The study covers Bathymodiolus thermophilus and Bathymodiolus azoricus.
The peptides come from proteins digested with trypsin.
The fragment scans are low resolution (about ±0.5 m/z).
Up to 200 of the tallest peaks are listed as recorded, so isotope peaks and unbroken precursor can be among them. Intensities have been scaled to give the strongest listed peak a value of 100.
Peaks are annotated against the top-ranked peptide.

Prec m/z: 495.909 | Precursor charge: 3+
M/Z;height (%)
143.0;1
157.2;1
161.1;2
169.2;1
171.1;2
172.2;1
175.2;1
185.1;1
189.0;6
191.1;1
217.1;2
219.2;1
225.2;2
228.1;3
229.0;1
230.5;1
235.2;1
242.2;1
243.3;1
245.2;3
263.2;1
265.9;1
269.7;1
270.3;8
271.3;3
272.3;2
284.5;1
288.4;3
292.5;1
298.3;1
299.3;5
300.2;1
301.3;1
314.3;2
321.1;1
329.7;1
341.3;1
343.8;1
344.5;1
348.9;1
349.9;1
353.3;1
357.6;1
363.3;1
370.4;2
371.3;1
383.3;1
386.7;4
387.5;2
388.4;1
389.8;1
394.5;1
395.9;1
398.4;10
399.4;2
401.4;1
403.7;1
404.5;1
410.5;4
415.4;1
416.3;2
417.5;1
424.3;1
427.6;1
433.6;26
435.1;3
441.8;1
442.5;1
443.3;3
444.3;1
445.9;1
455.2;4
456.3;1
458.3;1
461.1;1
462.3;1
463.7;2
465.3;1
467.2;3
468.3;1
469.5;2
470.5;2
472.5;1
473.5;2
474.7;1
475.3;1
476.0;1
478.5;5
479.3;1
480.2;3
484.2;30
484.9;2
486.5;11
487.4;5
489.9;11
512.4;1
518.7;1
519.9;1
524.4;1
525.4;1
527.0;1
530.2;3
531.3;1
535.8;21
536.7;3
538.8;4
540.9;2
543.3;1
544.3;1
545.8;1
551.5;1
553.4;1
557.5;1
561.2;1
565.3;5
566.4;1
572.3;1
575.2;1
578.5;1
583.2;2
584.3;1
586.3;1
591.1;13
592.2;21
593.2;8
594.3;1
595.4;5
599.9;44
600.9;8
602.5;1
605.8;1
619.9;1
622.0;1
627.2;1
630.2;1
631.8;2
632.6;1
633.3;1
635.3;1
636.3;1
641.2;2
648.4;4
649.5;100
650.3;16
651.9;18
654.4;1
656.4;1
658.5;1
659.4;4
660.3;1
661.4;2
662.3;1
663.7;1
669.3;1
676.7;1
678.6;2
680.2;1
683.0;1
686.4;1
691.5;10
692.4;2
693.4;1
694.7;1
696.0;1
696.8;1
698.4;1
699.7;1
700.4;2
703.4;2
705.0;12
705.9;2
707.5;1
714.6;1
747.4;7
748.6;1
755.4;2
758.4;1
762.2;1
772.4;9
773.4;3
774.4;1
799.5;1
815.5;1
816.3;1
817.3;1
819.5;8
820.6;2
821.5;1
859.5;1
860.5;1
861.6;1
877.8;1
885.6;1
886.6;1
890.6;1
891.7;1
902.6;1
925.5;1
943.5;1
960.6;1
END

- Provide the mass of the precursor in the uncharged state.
  1484.705 Da, the result of (m/z minus 1.00728) times 3.

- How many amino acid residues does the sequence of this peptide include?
  Peptide length = 13 residues.

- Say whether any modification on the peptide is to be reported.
  No modifications to list.

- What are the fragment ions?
  189.0	b_2
386.7	y_6^2+
433.6	y_11^3+
443.3	y_7^2+
489.9	p-18^3+
530.2	b_5
531.3	b_5 13C
535.8	y_9^2+
591.1	y_10-18^2+ or y_10-17^2+
599.9	y_10^2+
649.5	y_11^2+
772.4	y_6
773.4	y_6 13C

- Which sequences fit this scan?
  1) STVQNALNDMQHK (very strong, 99%)

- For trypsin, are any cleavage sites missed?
  It has none.

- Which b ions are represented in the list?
  b2 and b5.

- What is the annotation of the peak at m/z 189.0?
  The peak at m/z 189.0 is assigned to b_2, which represents the first 2 residues (ST), charge 1+.